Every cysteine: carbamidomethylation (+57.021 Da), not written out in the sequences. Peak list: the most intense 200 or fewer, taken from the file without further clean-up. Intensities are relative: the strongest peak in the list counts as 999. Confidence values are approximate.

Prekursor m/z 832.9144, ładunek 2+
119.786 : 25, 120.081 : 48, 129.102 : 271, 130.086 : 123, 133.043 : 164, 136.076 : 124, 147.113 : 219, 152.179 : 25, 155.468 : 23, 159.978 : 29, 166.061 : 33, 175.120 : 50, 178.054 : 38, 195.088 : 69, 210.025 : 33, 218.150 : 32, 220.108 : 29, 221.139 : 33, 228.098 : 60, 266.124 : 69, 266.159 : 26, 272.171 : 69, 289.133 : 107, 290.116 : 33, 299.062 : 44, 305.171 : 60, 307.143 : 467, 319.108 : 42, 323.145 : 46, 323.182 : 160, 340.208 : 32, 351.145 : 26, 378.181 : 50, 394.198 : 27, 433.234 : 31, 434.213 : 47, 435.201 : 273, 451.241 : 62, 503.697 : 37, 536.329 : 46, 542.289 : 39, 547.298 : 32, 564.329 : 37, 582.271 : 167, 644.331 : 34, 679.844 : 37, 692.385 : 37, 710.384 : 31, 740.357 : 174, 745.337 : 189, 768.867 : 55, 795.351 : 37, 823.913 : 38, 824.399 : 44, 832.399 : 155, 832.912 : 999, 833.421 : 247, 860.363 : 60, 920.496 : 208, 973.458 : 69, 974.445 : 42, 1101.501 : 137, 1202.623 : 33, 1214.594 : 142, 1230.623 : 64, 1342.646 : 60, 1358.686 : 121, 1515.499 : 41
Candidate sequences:
  KGHQLQLDYFGACK	0.99
Mass error: +0.1 ppm; Bonds covered: 13 of 13; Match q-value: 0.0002; From protein: SPARC-like protein 1 (SPARCL1, Q14515); Neutral mass: 1663.814 Da; Order not fixed by the main ion series: none
Annotation:
ion	m/z
precursor++	832.912
y2+	307.143
y4+	435.201
y1-H2O+	129.102
precursor++ iso1	833.421
y1+	147.113
b8+	920.496
y6+	745.337
y12++	740.357
y5+	582.271
imm C(cam)	133.043
b3+	323.182
y10+	1214.594
y9+	1101.501
imm Y	136.076
y1-NH3+	130.086
b12+	1358.686
y2-H2O+	289.133
int(HQ)	266.124
int(GH)	195.088
y8+	973.458
b10+	1230.623
b4+	451.241
y11+	1342.646
y7+	860.363
b3-H2O+	305.171
y13++	768.867
y3+	378.181
imm F	120.081
b4-NH3+	434.213
int(GHQ)	323.145
a5+	536.329
precursor-NH3++	824.399
b9++	542.289
precursor-H2O++	823.913
b6+	692.385
b5+	564.329
b12++	679.844
b11++	644.331
y2-NH3+	290.116
b5-NH3+	547.298
b4-H2O+	433.234

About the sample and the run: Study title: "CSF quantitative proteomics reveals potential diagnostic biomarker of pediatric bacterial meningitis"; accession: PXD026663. The specimen is from Homo sapiens. Recorded for this sample: material: cerebrospinal fluid. Protein digestion was performed with trypsin. The mass spectrometer was Q Exactive. Fragment m/z values are singly charged equivalents where a charge could be assigned, and as recorded otherwise.